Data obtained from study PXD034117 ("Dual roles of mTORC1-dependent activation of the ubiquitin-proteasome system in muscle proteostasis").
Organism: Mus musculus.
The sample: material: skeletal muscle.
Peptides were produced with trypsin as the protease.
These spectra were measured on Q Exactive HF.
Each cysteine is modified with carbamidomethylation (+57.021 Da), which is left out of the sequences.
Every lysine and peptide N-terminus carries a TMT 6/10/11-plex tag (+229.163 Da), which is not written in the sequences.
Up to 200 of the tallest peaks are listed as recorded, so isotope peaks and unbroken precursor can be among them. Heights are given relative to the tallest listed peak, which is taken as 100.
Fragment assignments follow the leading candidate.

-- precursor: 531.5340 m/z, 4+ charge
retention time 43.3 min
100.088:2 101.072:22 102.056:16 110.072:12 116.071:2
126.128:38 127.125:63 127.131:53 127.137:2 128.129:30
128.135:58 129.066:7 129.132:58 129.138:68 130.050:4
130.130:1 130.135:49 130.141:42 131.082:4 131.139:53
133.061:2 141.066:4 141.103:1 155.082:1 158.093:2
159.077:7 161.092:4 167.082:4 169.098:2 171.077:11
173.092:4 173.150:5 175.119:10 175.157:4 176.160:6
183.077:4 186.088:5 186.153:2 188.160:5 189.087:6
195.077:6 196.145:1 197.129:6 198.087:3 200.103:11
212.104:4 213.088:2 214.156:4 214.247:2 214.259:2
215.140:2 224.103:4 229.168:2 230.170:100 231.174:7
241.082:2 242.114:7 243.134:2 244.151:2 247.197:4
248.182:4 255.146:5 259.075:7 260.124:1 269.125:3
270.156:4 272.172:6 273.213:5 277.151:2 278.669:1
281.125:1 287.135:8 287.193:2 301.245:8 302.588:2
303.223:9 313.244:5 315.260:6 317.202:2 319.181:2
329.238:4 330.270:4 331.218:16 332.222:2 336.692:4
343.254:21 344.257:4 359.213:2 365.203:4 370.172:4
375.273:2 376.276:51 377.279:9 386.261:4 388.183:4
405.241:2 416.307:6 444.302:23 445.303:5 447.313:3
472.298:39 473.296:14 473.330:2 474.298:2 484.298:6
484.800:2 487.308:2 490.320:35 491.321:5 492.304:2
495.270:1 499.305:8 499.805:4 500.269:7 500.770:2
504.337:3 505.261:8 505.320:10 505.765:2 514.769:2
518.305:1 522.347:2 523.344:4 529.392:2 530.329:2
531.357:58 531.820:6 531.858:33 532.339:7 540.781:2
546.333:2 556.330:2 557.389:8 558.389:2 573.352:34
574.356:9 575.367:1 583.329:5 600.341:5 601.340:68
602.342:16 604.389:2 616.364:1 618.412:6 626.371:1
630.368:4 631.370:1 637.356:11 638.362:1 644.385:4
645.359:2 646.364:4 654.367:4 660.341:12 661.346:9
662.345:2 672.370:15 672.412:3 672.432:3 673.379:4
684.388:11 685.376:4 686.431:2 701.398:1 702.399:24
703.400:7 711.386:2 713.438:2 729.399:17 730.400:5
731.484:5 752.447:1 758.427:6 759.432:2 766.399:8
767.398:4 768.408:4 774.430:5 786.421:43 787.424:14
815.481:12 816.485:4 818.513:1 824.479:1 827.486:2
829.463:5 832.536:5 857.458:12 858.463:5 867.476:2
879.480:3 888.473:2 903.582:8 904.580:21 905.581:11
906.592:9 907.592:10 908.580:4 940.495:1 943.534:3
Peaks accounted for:
101.072  Q immonium
102.056  E immonium
126.128  reporter
127.125  reporter
127.131  reporter
127.137  reporter
128.129  reporter
128.135  reporter
129.066  int AG
129.132  reporter
129.138  reporter
130.130  reporter
130.135  reporter
130.141  reporter
131.082  int SA-CO
131.139  reporter
141.066  int SA-H2O
155.082  int AT-H2O
159.077  int SA
161.092  int TS-CO
171.077  int TS-H2O
173.092  int AT
186.088  int AGG
189.087  int TS
200.103  int AQ
215.140  int IE-CO
230.170  intact tag
231.174  intact tag M+1
242.114  int ATS-H2O
243.134  int IE
260.124  int ATS
269.125  int SAQ-H2O
287.135  int SAQ
315.260  a1
319.181  y3^2+
343.254  b1
344.257  b1 M+1
376.276  y1
377.279  y1 M+1
388.183  int TSAQ
444.302  a2
445.303  a2 M+1
472.298  b2
490.320  y2
491.321  y2 M+1
495.270  y6-H2O^2+
573.352  y3-CH4SO
574.356  y3-CH4SO M+1
583.329  b3-H2O
601.340  b3
602.342  b3 M+1
637.356  y3
638.362  y3 M+1
654.367  b4-H2O
660.341  y10-H2O^2+
702.399  y4-CH4SO
703.400  y4-CH4SO M+1
711.386  b5-H2O
729.399  b5
730.400  b5 M+1
758.427  a6
759.432  a6 M+1
766.399  y4
767.398  y4 M+1
768.408  b6-H2O
786.421  b6
787.424  b6 M+1
815.481  y5-CH4SO
816.485  y5-CH4SO M+1
829.463  a7
857.458  b7
858.463  b7 M+1
879.480  y5
940.495  b8-H2O
Likeliest peptide: LEEAGGATSAQIEM[Oxidation]NK - 0.99
Elemental formula: C83[13C]8H153N21[15N]2O32S
Theoretical neutral mass: 2122.0982 Da
Precursor error: +4.1 ppm
Matched intensity: 68%
Bonds covered: 11 of 15
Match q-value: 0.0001
Residues whose order the peaks leave open: A4-G5, T8-Q11